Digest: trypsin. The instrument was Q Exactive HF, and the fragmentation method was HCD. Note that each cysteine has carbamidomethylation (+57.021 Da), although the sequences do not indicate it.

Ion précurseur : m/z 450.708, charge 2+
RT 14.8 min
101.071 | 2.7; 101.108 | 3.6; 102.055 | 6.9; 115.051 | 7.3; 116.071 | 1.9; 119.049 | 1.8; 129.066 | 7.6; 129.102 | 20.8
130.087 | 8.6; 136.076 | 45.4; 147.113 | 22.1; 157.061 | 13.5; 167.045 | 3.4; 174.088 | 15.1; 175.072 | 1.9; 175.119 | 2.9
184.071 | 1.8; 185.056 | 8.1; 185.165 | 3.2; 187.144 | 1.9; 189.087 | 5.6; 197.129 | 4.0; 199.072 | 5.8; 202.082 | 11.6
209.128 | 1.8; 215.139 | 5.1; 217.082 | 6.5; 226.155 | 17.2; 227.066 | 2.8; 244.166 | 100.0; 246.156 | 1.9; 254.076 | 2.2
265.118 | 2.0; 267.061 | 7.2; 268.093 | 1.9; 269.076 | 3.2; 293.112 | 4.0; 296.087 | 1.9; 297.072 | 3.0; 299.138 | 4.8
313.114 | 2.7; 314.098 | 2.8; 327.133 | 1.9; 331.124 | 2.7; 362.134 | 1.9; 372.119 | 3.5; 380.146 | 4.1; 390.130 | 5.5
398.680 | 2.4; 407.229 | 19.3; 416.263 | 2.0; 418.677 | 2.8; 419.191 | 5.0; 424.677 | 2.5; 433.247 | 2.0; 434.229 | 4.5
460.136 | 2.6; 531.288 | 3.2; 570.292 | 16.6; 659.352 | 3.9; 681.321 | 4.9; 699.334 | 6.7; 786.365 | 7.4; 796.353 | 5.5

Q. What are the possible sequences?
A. NSEYYPK (almost certain)

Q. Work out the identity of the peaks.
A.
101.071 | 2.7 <n/a>; 101.108 | 3.6 <imm K>; 102.055 | 6.9 <imm E>; 115.051 | 7.3 <n/a>; 116.071 | 1.9 <n/a>; 119.049 | 1.8 <n/a>; 129.066 | 7.6 <n/a>; 129.102 | 20.8 <y1-H2O>
130.087 | 8.6 <y1-NH3>; 136.076 | 45.4 <imm Y>; 147.113 | 22.1 <y1>; 157.061 | 13.5 <n/a>; 167.045 | 3.4 <n/a>; 174.088 | 15.1 <a2>; 175.072 | 1.9 <n/a>; 175.119 | 2.9 <n/a>
184.071 | 1.8 <b2-H2O>; 185.056 | 8.1 <b2-NH3>; 185.165 | 3.2 <n/a>; 187.144 | 1.9 <n/a>; 189.087 | 5.6 <int SE-CO>; 197.129 | 4.0 <n/a>; 199.072 | 5.8 <int SE-H2O>; 202.082 | 11.6 <b2>
209.128 | 1.8 <n/a>; 215.139 | 5.1 <n/a>; 217.082 | 6.5 <int SE>; 226.155 | 17.2 <y2-H2O>; 227.066 | 2.8 <n/a>; 244.166 | 100.0 <y2>; 246.156 | 1.9 <n/a>; 254.076 | 2.2 <n/a>
265.118 | 2.0 <int EY-CO>; 267.061 | 7.2 <n/a>; 268.093 | 1.9 <n/a>; 269.076 | 3.2 <n/a>; 293.112 | 4.0 <int EY>; 296.087 | 1.9 <n/a>; 297.072 | 3.0 <n/a>; 299.138 | 4.8 <int YY-CO>
313.114 | 2.7 <b3-H2O>; 314.098 | 2.8 <b3-NH3>; 327.133 | 1.9 <int YY>; 331.124 | 2.7 <b3>; 362.134 | 1.9 <int SEY-H2O>; 372.119 | 3.5 <n/a>; 380.146 | 4.1 <int SEY>; 390.130 | 5.5 <n/a>
398.680 | 2.4 <n/a>; 407.229 | 19.3 <y3>; 416.263 | 2.0 <n/a>; 418.677 | 2.8 <n/a>; 419.191 | 5.0 <n/a>; 424.677 | 2.5 <n/a>; 433.247 | 2.0 <n/a>; 434.229 | 4.5 <n/a>
460.136 | 2.6 <n/a>; 531.288 | 3.2 <n/a>; 570.292 | 16.6 <y4>; 659.352 | 3.9 <n/a>; 681.321 | 4.9 <y5-H2O>; 699.334 | 6.7 <y5>; 786.365 | 7.4 <y6>; 796.353 | 5.5 <n/a>

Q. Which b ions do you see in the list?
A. b2 and b3.

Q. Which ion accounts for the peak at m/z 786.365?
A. The m/z 786.365 peak is y6, meaning the last 6 residues (SEYYPK), charge 1+.